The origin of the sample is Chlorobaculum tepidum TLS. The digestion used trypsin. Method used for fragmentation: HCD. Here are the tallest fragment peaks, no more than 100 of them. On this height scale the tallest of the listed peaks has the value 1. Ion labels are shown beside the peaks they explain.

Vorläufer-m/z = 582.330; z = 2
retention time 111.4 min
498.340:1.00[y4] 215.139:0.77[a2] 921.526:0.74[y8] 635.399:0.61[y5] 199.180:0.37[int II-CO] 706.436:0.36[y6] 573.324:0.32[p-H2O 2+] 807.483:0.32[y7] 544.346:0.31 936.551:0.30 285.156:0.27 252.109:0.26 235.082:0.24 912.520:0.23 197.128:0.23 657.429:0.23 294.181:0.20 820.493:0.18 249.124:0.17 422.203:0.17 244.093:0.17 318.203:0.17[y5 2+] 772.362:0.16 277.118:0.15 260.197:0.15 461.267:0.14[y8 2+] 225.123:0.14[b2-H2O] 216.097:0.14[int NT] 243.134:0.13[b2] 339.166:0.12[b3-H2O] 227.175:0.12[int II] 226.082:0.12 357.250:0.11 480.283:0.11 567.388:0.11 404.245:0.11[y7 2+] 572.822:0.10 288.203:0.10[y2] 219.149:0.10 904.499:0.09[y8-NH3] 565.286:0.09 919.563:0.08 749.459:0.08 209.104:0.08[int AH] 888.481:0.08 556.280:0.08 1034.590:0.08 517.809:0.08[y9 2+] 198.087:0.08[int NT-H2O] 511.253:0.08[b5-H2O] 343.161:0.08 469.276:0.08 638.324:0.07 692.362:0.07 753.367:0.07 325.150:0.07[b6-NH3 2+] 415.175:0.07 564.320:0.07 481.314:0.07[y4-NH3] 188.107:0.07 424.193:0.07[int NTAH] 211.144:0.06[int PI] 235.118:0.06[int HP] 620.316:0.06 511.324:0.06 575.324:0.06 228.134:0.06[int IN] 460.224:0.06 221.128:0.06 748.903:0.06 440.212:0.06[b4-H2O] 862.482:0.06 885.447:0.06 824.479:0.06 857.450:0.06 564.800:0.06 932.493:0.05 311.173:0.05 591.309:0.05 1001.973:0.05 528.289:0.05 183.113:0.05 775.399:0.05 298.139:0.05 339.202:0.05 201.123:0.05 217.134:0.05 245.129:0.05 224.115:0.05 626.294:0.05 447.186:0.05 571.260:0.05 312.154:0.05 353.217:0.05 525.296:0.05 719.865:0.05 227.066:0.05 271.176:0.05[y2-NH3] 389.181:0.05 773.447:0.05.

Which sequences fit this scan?
EINTAHPIIR
Estimated confidence: 99%

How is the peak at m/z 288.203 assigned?
m/z 288.203, ion y2, the last 2 residues (IR), charge 1+.